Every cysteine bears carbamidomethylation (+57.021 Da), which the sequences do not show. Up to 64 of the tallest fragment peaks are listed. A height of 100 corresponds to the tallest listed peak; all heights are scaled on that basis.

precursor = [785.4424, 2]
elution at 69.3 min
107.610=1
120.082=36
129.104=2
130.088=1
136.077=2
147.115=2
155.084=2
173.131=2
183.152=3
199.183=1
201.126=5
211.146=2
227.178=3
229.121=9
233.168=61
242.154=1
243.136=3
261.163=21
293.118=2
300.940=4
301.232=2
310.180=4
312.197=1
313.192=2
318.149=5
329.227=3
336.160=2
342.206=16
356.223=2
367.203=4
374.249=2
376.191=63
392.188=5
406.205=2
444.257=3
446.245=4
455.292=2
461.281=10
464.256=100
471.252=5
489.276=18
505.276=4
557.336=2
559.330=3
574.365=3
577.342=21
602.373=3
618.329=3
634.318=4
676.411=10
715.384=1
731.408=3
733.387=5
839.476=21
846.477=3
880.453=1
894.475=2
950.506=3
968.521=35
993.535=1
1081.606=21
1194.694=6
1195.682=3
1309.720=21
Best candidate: FIDLLEYVLPGYK
How sure: 0.99
PTMs: none
Bond coverage: 11 of 12
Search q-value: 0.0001
Protein match: RNase adapter RapZ (rapZ, A0AAW9JZ18)
Observed mass: 1568.870 Da
Order not fixed by the main ion series: F1-I2
Peak identities:
m/z 120.082: immonium F
m/z 129.104: y1-H2O
m/z 130.088: y1-NH3
m/z 136.077: immonium Y
m/z 147.115: y1
m/z 155.084: internal PG
m/z 183.152: internal LP-CO
m/z 199.183: internal LL-CO
m/z 201.126: internal ID-CO
m/z 211.146: internal LP
m/z 227.178: internal LL
m/z 229.121: internal ID
m/z 233.168: a2
m/z 243.136: internal LE
m/z 261.163: b2
m/z 293.118: internal EY
m/z 310.180: y2
m/z 318.149: internal PGY
m/z 342.206: internal IDL
m/z 356.223: internal LLE
m/z 367.203: y3
m/z 376.191: b3
m/z 392.188: internal EYV
m/z 406.205: internal LEY
m/z 446.245: y4-H2O
m/z 455.292: internal IDLL
m/z 461.281: a4
m/z 464.256: y4
m/z 471.252: internal DLLE
m/z 489.276: b4
m/z 577.342: y5
m/z 676.411: y6
m/z 731.408: b6
m/z 839.476: y7
m/z 894.475: b7
m/z 950.506: y8-H2O
m/z 968.521: y8
m/z 993.535: b8
m/z 1081.606: y9
m/z 1194.694: y10
m/z 1309.720: y11

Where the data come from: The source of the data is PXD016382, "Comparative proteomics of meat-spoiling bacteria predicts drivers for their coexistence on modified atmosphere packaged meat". Sample details: material: bacterial cells; medium: meat simulation medium; time: exponential growth phase. Enzyme used for proteolysis: trypsin. Spectra were recorded on Q Exactive HF-X using HCD fragmentation.